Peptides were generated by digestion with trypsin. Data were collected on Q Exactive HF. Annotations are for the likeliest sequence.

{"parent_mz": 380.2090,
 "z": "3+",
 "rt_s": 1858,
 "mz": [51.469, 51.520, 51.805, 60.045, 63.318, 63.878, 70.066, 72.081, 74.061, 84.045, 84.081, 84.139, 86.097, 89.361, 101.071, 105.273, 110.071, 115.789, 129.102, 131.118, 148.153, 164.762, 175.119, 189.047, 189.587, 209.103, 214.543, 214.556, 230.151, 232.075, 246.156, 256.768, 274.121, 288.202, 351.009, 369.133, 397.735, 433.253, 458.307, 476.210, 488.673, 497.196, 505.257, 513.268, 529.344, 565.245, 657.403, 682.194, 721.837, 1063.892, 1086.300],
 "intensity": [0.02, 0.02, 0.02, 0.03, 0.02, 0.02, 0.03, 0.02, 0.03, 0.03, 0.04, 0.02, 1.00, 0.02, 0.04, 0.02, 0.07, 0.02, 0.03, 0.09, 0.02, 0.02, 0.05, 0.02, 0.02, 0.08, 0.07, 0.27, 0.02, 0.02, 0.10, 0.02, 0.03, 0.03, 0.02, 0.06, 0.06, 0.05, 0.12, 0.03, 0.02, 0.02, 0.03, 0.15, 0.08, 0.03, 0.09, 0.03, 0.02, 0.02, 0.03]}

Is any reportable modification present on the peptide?
Yes, carbamidomethylation on C2.

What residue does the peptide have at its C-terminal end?
Arginine (R)

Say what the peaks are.
y(1) +R = 175.119, y(2) +I = 288.202, y(4) +GL = 458.307, y(5) +A = 529.344, y(6) +Q = 657.403, y(7)^2+ +H = 397.735, y(8)^2+ +A = 433.253, y(9)^2+ +C[Carbamidomethyl] = 513.268, b(2) +LC[Carbamidomethyl] = 274.121, internal AH = 209.103, internal C[Carbamidomethyl]A = 232.075, internal C[Carbamidomethyl]AH = 369.133, imm Q-NH3 = 84.045, imm L/I = 86.097, imm Q = 101.071, imm H = 110.071

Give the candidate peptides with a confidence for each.
LC[Carbamidomethyl]AHQAGLIR [99%]